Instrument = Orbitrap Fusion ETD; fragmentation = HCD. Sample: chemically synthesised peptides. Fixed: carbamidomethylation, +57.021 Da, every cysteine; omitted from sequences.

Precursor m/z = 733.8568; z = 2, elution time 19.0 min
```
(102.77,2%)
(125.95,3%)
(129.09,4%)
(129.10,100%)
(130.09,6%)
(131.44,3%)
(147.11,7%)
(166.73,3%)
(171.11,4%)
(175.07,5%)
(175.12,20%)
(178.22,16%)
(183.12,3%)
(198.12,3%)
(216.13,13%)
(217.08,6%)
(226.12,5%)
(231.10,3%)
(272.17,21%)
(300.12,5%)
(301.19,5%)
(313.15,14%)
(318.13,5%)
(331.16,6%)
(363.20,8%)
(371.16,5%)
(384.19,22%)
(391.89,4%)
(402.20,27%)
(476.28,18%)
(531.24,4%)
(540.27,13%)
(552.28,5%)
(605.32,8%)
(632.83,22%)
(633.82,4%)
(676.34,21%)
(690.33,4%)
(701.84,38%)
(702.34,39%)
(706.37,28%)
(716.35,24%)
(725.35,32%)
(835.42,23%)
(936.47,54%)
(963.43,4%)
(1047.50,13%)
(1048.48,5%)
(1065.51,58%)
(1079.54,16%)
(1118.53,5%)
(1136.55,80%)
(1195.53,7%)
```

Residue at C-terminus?
R = arginine.

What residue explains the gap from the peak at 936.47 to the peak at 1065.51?
It works out to 129.04, which fits glutamate (E) (residue mass 129.04).

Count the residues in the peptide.
Number of residues: 13.

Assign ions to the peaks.
m/z 175.12: y_1
m/z 363.20: y_3
m/z 476.28: y_4
m/z 605.32: y_5
m/z 706.37: y_6
m/z 835.42: y_7
m/z 936.47: y_8
m/z 1065.51: y_9
m/z 1136.55: y_10
m/z 632.83: y_11++
m/z 676.34: y_12++
m/z 331.16: b_3
m/z 402.20: b_4
m/z 531.24: b_5
m/z 1047.50: y_9-H2O
m/z 1048.48: y_9-NH3
m/z 1118.53: y_10-H2O
m/z 313.15: b_3-H2O
m/z 384.19: b_4-H2O
m/z 175.07: a_2
m/z 725.35: p-NH3++
m/z 198.12: internal SK-H2O
m/z 216.13: internal SK
m/z 231.10: internal ET

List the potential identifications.
DSKAETETEISTR (very strong, 99%)

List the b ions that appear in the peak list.
b3, b4 and b5.

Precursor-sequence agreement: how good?
Expected m/z 733.8521; deviation +6.4 ppm.

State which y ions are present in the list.
y1, y3, y4, y5, y6, y7, y8, y9, y10, y11 and y12.